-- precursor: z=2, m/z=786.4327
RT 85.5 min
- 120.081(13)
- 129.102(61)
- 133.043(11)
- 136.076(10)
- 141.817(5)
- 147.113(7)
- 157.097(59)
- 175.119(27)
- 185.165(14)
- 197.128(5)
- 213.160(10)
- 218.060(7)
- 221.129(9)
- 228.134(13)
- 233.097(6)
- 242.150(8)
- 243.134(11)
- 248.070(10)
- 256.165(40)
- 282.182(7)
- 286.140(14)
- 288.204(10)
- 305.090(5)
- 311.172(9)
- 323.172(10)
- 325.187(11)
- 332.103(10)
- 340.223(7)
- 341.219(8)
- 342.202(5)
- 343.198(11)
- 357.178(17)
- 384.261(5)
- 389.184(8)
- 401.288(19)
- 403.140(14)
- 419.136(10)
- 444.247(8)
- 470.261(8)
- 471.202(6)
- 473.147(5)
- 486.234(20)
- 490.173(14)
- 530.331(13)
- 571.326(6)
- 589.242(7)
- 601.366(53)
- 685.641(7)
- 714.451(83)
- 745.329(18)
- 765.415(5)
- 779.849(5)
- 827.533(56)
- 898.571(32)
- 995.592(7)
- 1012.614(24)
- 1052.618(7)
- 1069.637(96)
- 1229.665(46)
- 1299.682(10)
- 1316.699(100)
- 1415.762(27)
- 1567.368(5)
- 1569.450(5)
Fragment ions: 175.119 -> y1 +R | 288.204 -> y2 +L | 401.288 -> y3 +L | 530.331 -> y4 +E | 601.366 -> y5 +A | 714.451 -> y6 +I | 827.533 -> y7 +I | 898.571 -> y8 +A | 1012.614 -> y9 +N | 1069.637 -> y10 +G | 1229.665 -> y11 +C[+57.0215] | 1316.699 -> y12 +S | 1415.762 -> y13 +V | 157.097 -> b1 +[+43.0058]-I | 256.165 -> b2 +V | 343.198 -> b3 +S | 745.329 -> b7 | 384.261 -> y3-NH3 | 995.592 -> y9-NH3 | 1052.618 -> y10-NH3 | 1299.682 -> y12-NH3 | 325.187 -> b3-H2O | 129.102 -> a1 | 218.060 -> internal C[+57.0215]G | 243.134 -> internal EL | 248.070 -> internal SC[+57.0215] | 305.090 -> internal SC[+57.0215]G | 332.103 -> internal C[+57.0215]GN | 403.140 -> internal C[+57.0215]GNA | 419.136 -> internal SC[+57.0215]GN | 133.043 -> imm. C(cam)
Sequences that fit:
1. [+43.0058]-IVSC[+57.0215]GNAIIAELLR (0.99)
Chemical formula: C67H118N20O21S; Calculated monoisotopic mass: 1570.8501 Da; Precursor error: +0.5 ppm; Backbone bonds with an ion: 13 of 13; Source protein: WASH complex subunit 5 (WASHC5, Q12768); Order not shown by the fragments: none

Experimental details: The material is from Homo sapiens. Recorded for this sample: clinical group: histologically normal; time: adult; material: monocytes; extract: basic reversed-phase peptide fractionation; method: basic reversed-phase fractionation, LTQ Orbitrap Elite; fraction: 05. The protease used was trypsin. Precursors were fragmented using HCD.